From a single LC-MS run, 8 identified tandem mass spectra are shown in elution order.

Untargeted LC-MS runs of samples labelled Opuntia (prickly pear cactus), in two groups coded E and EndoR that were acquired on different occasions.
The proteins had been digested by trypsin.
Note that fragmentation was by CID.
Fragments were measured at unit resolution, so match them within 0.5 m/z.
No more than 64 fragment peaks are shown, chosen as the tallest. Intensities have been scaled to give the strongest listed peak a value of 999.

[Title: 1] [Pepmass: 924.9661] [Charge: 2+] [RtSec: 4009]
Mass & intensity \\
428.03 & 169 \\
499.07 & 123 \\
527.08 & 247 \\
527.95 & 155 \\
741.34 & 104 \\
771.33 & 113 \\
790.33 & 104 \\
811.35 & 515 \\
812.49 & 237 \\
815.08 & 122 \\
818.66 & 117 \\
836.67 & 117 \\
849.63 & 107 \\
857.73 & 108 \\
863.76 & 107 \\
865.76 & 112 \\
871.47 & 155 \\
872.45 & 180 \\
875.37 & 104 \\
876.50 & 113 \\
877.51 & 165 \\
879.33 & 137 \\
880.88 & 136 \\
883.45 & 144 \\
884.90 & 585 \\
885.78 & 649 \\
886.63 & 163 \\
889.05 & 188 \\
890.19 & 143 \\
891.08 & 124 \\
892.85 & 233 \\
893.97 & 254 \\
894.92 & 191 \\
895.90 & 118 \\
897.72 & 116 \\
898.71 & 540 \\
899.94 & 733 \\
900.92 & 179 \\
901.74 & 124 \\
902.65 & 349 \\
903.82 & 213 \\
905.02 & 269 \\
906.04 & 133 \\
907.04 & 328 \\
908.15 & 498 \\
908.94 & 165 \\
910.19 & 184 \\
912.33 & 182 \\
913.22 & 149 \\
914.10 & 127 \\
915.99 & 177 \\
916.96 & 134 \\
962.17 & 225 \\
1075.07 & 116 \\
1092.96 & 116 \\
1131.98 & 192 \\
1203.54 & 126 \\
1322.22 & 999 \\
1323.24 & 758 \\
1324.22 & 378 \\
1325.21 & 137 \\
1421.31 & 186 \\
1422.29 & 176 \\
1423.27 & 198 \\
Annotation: 1322.22 [y12+]; 527.08 [b5+]; 499.07 [a5+]; 428.03 [y3+ or b4+]; 1421.31 [y13+ or b14+]; 1323.24 [y12+ iso1]
Potential peptides: {"[+42.0106]-ATGRVGDGGYNPHPRPR": "good"}

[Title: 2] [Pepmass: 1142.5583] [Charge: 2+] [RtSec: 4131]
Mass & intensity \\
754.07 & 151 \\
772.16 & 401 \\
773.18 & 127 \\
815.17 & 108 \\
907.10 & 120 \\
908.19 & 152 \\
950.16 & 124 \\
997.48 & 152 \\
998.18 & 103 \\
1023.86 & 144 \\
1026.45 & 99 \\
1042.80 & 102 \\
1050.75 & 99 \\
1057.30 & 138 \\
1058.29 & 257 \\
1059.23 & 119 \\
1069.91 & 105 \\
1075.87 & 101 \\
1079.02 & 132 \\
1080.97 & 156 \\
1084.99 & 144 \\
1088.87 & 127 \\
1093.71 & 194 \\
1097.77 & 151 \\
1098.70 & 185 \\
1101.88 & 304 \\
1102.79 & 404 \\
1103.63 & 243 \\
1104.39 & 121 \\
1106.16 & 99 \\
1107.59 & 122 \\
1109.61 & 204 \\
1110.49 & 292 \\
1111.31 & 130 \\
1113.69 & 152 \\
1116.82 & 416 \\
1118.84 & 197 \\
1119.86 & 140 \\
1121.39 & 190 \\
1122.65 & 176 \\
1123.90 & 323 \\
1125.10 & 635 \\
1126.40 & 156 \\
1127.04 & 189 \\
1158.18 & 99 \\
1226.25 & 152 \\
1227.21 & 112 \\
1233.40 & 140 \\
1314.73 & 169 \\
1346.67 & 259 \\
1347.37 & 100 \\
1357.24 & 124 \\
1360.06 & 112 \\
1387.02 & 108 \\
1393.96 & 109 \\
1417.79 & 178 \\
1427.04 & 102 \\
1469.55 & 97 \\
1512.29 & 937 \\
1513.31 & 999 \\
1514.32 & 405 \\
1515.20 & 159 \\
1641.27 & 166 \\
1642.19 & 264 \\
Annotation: 815.17 [y7+]; 1058.29 [y9+]; 1512.29 [y13+]; 772.16 [b7+]; 998.18 [b9+]; 1127.04 [b10+]; 1226.25 [b11+]; 1469.55 [b13+]; 754.07 [b7-H2O+]; 773.18 [b7+ iso1]; 1059.23 [y9+ iso1]; 1227.21 [b11+ iso1]
Potential peptides: {"GEVVEEEPEEVNEEVVEVLK": "good"}

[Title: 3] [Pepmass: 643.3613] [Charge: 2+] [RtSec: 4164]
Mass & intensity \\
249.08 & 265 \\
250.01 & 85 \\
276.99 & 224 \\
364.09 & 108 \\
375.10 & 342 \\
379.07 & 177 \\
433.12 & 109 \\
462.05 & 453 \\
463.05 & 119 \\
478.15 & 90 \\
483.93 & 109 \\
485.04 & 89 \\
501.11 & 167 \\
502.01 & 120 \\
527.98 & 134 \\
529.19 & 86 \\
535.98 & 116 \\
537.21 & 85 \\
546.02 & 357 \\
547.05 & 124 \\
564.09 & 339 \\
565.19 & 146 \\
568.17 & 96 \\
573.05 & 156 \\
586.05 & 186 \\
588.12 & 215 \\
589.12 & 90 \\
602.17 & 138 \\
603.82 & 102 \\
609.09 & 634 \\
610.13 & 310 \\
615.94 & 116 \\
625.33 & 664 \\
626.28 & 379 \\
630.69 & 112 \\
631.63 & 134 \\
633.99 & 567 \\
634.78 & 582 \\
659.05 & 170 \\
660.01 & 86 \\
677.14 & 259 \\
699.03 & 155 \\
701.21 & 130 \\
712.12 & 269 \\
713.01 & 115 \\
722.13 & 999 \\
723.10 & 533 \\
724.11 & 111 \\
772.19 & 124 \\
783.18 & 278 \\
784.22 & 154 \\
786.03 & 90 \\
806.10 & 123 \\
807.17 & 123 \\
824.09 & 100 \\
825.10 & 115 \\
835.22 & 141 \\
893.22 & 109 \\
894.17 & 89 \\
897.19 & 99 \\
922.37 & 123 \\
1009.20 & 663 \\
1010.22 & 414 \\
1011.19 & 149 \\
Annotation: 375.10 [y3+]; 462.05 [y4+]; 609.09 [y5+]; 722.13 [y6+]; 835.22 [y7+]; 922.37 [y8+]; 1009.20 [y9+]; 276.99 [b2+]; 364.09 [b3+]; 564.09 [b5+]; 677.14 [b6+]; 893.22 [b8-H2O+]; 633.99 [parent-H2O++]; 463.05 [y4+ iso1]; 565.19 [b5+ iso1]; 610.13 [y5+ iso1]; 723.10 [y6+ iso1]; 1010.22 [y9+ iso1]
Potential peptides: {"YLSSILFSSIR": "firm"}

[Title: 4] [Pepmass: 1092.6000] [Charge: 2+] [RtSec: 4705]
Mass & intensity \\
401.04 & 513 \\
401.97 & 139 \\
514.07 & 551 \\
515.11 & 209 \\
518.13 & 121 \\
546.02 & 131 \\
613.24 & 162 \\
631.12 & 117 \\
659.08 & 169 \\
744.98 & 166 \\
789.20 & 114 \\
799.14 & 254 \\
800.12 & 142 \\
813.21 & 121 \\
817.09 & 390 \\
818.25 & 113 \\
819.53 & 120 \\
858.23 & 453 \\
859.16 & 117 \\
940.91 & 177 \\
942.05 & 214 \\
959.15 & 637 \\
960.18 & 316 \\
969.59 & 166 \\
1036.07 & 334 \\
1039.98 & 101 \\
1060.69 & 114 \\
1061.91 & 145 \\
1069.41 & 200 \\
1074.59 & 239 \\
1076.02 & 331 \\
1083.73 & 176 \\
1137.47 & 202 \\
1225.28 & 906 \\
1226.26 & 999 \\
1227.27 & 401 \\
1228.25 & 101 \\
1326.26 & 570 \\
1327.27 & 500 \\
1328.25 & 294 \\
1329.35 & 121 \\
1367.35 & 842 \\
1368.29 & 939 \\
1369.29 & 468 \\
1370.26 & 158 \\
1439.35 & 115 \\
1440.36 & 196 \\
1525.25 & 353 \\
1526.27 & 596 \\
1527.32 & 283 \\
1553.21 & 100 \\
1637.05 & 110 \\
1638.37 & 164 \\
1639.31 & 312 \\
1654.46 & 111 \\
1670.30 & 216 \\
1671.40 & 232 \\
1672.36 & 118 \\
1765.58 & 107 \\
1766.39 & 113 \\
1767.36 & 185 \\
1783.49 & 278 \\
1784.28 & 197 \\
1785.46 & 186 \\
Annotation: 401.04 [y3+]; 514.07 [y4+]; 613.24 [y5+]; 813.21 [y7+]; 1367.35 [y12+]; 969.59 [y18++]; 546.02 [b5+]; 659.08 [b6+]; 817.09 [b8+]; 799.14 [b8-H2O+]; 1137.47 [b11-H2O+]; 518.13 [a5+]; 631.12 [a6+]; 789.20 [a8+]; 1083.73 [parent-H2O++]; 401.97 [y3+ iso1]; 515.11 [y4+ iso1]; 800.12 [b8-H2O+ iso1]; 818.25 [b8+ iso1]
Potential peptides: {"FVEGIIGTPQLTDSLVLPER": "good"}

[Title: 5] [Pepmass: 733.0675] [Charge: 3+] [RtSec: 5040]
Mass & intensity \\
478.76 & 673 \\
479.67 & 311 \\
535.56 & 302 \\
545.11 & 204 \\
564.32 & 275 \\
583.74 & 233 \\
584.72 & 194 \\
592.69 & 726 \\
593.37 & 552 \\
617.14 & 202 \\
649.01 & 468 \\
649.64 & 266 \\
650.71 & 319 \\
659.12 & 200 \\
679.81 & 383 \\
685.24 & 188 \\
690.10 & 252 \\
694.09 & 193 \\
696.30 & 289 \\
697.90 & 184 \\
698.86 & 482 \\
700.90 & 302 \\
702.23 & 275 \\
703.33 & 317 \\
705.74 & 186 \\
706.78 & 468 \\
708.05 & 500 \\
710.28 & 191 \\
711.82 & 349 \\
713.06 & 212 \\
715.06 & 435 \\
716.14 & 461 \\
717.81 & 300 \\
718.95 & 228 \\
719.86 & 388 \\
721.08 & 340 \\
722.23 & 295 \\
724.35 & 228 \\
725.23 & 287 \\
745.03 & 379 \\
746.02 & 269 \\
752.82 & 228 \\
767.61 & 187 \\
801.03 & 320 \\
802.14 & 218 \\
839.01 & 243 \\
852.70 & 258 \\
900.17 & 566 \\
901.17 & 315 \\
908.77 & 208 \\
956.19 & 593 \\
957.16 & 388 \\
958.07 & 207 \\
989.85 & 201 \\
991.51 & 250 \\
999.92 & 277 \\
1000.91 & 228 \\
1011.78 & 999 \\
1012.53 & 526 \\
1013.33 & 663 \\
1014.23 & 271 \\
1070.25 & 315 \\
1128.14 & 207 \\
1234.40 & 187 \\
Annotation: 745.03 [y7+]; 956.19 [y9+]; 1070.25 [y10+]; 592.69 [y12++]; 649.01 [y13++]; 698.86 [y14++]; 999.92 [y20++]; 617.14 [b6+]; 900.17 [b9+]; 1013.33 [b10+]; 535.56 [b11++]; 725.23 [y15-H2O++]; 717.81 [b15-H2O++]; 564.32 [b12++ or y11++]; 901.17 [b9+ iso1]; 957.16 [y9+ iso1]; 1014.23 [b10+ iso1]
Potential peptides: {"VVAAYLLAVLGGNPNPSADDLK": "good"}

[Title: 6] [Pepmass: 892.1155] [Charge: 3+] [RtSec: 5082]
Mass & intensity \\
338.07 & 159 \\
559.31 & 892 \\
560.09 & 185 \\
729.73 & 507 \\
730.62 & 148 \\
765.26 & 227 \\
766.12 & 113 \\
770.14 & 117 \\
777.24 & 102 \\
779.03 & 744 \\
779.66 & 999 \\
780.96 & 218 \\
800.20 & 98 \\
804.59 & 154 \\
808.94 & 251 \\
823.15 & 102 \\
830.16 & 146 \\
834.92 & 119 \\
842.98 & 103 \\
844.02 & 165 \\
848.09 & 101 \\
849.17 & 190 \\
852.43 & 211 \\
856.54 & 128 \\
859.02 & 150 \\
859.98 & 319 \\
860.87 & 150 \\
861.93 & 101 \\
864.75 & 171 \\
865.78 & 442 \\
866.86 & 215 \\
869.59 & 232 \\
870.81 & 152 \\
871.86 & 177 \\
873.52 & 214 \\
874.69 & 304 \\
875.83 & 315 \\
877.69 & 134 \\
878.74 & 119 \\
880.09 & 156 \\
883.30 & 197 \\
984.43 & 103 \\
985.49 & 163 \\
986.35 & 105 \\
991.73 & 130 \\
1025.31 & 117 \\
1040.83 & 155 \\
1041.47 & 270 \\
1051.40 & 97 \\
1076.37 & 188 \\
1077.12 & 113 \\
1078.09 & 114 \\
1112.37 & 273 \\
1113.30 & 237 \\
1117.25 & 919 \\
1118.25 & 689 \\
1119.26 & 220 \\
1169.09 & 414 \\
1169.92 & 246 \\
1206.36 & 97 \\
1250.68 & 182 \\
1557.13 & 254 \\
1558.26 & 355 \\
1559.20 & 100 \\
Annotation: 338.07 [y2+]; 1117.25 [y9+]; 559.31 [y9++]; 823.15 [y14++]; 1040.83 [y18++]; 1076.37 [y19++]; 1206.36 [y21++]; 804.59 [y21+++]; 729.73 [b13++]; 779.66 [b14++]; 991.73 [b18++]; 1112.37 [b20++]; 1169.09 [b21++]; 1250.68 [b22++]; 849.17 [b8-H2O+]; 770.14 [b14-H2O++]; 1118.25 [y9+ iso1]
Potential peptides: {"DFFIAGESYAGHYVPQLSQLIYR": "firm"}

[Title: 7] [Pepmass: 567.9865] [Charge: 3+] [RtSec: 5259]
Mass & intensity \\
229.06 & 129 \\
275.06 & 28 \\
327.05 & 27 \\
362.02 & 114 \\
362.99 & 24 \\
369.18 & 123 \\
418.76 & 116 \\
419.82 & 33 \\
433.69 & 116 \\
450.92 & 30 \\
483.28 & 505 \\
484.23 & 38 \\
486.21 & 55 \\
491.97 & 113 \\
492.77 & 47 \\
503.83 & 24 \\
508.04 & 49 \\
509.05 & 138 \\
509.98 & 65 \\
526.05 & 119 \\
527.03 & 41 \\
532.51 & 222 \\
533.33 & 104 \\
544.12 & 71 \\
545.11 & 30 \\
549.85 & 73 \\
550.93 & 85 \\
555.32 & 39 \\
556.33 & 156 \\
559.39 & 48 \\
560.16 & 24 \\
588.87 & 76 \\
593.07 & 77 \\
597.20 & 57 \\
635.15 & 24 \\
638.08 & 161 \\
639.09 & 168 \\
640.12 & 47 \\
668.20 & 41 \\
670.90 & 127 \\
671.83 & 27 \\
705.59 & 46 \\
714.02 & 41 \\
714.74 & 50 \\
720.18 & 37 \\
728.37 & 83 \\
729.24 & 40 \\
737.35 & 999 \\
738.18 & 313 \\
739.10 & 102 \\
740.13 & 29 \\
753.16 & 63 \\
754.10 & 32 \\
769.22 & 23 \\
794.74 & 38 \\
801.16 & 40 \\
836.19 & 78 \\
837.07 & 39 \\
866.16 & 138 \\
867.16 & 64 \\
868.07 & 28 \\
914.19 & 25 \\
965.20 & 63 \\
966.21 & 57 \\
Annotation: 275.06 [y2+]; 362.02 [y3+]; 509.05 [y4+]; 638.08 [y5+]; 369.18 [y6++]; 836.19 [y7+]; 418.76 [y7++]; 794.74 [y15++]; 229.06 [b2+]; 526.05 [b5+]; 639.09 [b6+]; 753.16 [b8+]; 866.16 [b9+]; 433.69 [b9++]; 483.28 [b10++]; 670.90 [b13++]; 491.97 [y4-NH3+]; 728.37 [y14-H2O++]; 508.04 [b5-H2O+]; 532.51 [y10++ or b11++]; 737.35 [y14++ or y6+]; 362.99 [y3+ iso1]; 492.77 [y4-NH3+ iso1]; 527.03 [b5+ iso1]; 640.12 [b6+ iso1]; 754.10 [b8+ iso1]; 837.07 [y7+ iso1]; 867.16 [b9+ iso1]
Potential peptides: {"IDPSILGGLVVEFSQK": "firm"}

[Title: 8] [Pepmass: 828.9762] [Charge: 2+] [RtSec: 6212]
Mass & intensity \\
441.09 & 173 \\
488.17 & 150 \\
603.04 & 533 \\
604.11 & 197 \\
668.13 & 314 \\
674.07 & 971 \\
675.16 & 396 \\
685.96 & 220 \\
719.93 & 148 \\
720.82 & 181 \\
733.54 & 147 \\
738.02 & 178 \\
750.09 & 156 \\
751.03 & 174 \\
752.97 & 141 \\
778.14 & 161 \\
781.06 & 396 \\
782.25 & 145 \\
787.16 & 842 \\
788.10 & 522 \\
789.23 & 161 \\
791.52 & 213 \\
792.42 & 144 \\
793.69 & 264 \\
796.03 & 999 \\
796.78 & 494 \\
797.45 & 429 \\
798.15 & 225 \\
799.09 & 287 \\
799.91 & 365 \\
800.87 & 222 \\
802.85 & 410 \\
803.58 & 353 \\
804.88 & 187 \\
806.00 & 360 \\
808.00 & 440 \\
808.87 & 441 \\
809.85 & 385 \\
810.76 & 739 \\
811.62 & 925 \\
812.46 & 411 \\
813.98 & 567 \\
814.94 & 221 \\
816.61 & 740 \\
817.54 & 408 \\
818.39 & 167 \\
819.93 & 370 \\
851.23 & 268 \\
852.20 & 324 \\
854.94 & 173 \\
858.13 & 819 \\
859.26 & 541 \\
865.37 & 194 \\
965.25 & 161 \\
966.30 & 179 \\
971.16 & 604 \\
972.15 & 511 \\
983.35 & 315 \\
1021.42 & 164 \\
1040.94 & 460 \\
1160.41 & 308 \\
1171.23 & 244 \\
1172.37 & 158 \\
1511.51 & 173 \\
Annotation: 488.17 [y4+]; 603.04 [y5+]; 674.07 [y6+]; 787.16 [y7+]; 858.13 [y8+]; 971.16 [y9+]; 1171.23 [y11+]; 751.03 [y14++]; 685.96 [b7+]; 799.09 [b8+]; 983.35 [b10+]; 668.13 [b7-H2O+]; 852.20 [b9-H2O+]; 965.25 [b10-H2O+]; 819.93 [parent-H2O++]; 604.11 [y5+ iso1]; 675.16 [y6+ iso1]; 788.10 [y7+ iso1]; 859.26 [y8+ iso1]; 1172.37 [y11+ iso1]
Potential peptides: {"VGTLDSLLALADDLIK": "firm"}